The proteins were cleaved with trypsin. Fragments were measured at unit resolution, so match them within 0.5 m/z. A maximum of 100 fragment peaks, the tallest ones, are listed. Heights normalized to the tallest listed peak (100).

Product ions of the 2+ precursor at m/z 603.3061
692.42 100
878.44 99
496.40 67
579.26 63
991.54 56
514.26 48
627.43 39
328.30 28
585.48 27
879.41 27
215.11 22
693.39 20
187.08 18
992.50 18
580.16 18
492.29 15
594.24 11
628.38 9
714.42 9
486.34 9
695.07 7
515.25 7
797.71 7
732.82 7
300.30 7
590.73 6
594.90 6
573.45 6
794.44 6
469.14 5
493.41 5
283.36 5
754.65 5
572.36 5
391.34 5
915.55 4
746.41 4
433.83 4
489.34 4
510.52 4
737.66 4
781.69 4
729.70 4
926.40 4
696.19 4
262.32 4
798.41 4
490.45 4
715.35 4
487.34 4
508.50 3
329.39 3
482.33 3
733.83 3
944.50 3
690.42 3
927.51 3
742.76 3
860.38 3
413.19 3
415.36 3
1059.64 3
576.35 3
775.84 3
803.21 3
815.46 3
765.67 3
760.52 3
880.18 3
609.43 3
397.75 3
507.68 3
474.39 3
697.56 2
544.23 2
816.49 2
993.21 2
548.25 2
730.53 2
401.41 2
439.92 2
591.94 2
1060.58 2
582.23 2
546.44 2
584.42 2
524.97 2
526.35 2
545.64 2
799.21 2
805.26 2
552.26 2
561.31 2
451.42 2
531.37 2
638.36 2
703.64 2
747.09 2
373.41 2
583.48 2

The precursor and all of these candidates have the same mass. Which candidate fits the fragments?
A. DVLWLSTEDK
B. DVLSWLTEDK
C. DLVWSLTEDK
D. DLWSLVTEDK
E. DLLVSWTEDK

DVLWLSTEDK, labeled A.

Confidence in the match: very strong
Interpreted peaks: 262.32 -> y2, 391.34 -> y3, 492.29 -> y4, 579.26 -> y5, 692.42 -> y6, 878.44 -> y7, 991.54 -> y8, 496.40 -> y8++, 215.11 -> b2, 328.30 -> b3, 514.26 -> b4, 627.43 -> b5, 714.42 -> b6, 815.46 -> b7, 944.50 -> b8, 1059.64 -> b9, 561.31 -> y5-H2O, 609.43 -> b5-H2O, 926.40 -> b8-H2O, 187.08 -> a2, 300.30 -> a3, 486.34 -> a4, 594.24 -> precursor-H2O++, 493.41 -> y4 iso1, 515.25 -> b4 iso1, 580.16 -> y5 iso1, 628.38 -> b5 iso1, 693.39 -> y6 iso1, 715.35 -> b6 iso1, 879.41 -> y7 iso1, 992.50 -> y8 iso1, 1060.58 -> b9 iso1